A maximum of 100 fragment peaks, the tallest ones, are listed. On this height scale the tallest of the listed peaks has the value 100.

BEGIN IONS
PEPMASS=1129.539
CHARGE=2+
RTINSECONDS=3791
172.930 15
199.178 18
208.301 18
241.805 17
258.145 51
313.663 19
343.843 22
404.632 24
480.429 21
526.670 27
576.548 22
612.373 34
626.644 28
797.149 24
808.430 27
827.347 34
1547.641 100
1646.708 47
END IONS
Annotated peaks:
827.347,y7
1547.641,y13
1646.708,y14 +V
258.145,b3 +SGL
612.373,b6 +LQL
What it could be:
- SGLLQLVFDEDTLSGEDYEK | tentative

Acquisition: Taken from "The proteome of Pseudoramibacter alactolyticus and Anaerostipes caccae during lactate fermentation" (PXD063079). Species listed for the study: Anaerostipes caccae and Pseudoramibacter alactolyticus. Sample conditions: material: cells; time: mid-exponential phase. The digestion used trypsin. Instrument and fragmentation method: Q Exactive, HCD.